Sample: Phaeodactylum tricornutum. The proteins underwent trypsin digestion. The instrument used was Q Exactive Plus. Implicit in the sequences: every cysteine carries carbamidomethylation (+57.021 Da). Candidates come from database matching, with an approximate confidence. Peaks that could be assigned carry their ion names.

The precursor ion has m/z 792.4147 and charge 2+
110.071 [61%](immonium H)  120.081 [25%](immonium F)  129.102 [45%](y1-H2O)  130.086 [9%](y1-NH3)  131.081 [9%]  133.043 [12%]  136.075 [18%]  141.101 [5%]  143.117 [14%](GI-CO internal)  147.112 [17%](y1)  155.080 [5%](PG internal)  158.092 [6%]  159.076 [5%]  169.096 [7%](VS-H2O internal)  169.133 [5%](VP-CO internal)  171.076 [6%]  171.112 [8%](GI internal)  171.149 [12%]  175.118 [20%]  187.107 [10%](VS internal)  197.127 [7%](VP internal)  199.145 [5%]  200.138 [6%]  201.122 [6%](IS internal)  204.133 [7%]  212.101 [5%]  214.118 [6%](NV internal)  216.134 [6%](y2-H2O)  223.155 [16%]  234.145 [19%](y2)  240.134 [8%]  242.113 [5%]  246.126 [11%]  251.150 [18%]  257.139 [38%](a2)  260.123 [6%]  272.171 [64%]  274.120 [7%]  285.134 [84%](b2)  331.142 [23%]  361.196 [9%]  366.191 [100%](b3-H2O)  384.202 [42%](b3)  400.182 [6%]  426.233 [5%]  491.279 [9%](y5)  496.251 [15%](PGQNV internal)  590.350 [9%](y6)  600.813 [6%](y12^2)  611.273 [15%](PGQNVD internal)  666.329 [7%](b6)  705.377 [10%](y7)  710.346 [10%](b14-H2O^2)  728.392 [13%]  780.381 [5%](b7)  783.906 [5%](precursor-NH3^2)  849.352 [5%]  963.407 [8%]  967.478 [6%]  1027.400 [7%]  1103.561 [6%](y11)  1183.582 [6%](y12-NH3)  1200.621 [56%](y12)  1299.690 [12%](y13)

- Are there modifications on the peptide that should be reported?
  Modifications to report: none.

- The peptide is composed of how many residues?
  The peptide has 15 residues.

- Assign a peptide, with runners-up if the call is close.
  HFVPGQNVDVSGISK
Estimated probability: 0.99
Competing matches: none close

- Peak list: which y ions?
  y1, y2, y5, y6, y7, y11, y12 and y13.

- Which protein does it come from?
  Large ribosomal subunit protein uL3m (PTTT1_LOCUS45416, A0A8J9SEJ7), residues 120 to 134.